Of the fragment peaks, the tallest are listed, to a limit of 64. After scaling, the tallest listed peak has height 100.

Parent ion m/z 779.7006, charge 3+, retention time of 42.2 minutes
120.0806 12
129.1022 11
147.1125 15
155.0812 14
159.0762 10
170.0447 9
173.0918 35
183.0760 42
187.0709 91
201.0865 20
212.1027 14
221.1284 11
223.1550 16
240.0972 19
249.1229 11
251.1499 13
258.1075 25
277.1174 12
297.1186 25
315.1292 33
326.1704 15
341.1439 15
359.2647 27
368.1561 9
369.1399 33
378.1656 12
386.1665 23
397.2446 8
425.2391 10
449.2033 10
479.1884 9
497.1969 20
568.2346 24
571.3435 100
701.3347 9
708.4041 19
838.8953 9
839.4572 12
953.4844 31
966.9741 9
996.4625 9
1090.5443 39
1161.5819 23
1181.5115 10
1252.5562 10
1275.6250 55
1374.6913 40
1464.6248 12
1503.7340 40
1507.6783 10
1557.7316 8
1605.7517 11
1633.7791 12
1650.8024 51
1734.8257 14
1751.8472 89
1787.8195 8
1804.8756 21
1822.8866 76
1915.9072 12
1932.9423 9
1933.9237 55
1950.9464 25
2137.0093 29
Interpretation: EAGEQATFEVNAHNMHPDLVK, probability 0.99
Molecular formula: C100H153N29O34S; Theoretical neutral mass: 2336.0855 Da; Error: -2.4 ppm; Cleavages seen: 16 of 20; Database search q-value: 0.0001; Residues whose order the peaks leave open: E1-A2, N14-M15, P17-D18, L19-V20
Annotated peaks:
- y(5), 571.34
- internal GE, 187.07
- y(15), 1751.85
- y(16), 1822.89
- y(11), 1275.63
- y(17)-NH3, 1933.92
- y(14), 1650.80
- b(2)-H2O, 183.08
- y(12), 1374.69
- y(13), 1503.73
- y(9), 1090.54
- a(2), 173.09
- internal GEQ, 315.13
- b(4)-H2O, 369.14
- y(8), 953.48
- y(19), 2137.01
- y(3), 359.26
- y(17), 1950.95
- b(3), 258.11
- internal GEQ-H2O, 297.12
- b(6)-H2O, 568.23
- y(10), 1161.58
- internal AGEQ, 386.17
- y(16)-H2O, 1804.88
- b(5)-H2O, 497.20
- b(2), 201.09
- b(3)-H2O, 240.10
- y(6), 708.40
- internal PDL, 326.17
- y(1), 147.11
- y(15)-NH3, 1734.83
- imm F, 120.08
- y(14)-NH3, 1633.78
- internal FE, 277.12
- internal TFE, 378.17
- internal TF-CO, 221.13
- internal TF, 249.12
- y(1)-H2O, 129.10
- internal GE-CO, 159.08
- internal ATFE, 449.20
- internal PDLV, 425.24
- y(17)-H2O²⁺, 966.97
- y(17)-H2O, 1932.94

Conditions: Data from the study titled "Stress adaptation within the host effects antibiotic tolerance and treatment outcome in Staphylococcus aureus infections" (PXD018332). Sample organism: Staphylococcus aureus. The digesting enzyme was trypsin. MS/MS acquired on Q Exactive.